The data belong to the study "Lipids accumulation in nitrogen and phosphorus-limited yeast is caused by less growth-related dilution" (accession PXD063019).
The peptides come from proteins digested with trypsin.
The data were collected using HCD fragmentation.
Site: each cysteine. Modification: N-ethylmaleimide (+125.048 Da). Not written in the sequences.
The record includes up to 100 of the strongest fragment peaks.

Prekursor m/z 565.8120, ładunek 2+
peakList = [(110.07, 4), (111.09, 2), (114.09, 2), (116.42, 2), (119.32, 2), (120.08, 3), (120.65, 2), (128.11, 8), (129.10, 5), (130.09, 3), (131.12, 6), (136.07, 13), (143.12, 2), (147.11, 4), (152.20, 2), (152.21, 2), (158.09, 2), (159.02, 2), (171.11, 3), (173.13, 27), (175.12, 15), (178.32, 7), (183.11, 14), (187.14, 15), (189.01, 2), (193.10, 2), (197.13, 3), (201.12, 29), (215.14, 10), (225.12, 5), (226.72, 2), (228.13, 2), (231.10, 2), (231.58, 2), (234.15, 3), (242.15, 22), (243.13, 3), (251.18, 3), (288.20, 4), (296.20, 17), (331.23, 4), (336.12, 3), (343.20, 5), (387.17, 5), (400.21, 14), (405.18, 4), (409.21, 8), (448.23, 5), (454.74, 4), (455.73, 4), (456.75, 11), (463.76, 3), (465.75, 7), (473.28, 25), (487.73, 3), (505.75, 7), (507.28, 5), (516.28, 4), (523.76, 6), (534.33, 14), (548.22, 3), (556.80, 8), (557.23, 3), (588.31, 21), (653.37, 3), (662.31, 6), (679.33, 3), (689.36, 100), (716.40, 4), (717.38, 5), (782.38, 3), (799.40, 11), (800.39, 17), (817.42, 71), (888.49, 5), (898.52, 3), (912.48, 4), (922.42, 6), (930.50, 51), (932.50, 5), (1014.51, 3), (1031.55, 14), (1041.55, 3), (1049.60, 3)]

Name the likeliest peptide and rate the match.
VTLQTDGQIR, probability 0.99

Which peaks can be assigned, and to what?
158.09 [y1-NH3] | 173.13 [a2] | 175.12 [y1] | 183.11 [b2-H2O] | 187.14 [TL-CO internal] | 197.13 [TL-H2O internal] | 201.12 [b2] | 215.14 [TL internal] | 242.15 [LQ internal] | 288.20 [y2] | 296.20 [b3-H2O] | 343.20 [TLQ internal] | 400.21 [y7-H2O 2+] | 409.21 [y7 2+] | 456.75 [y8-H2O 2+] | 465.75 [y8 2+] | 473.28 [y4] | 507.28 [y9-H2O 2+] | 516.28 [y9 2+] | 588.31 [y5] | 689.36 [y6] | 799.40 [y7-H2O] | 800.39 [y7-NH3] | 817.42 [y7] | 930.50 [y8] | 1031.55 [y9]

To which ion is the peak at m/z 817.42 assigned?
Peak at m/z 817.42, assigned y7: the last 7 residues (QTDGQIR), charge 1+.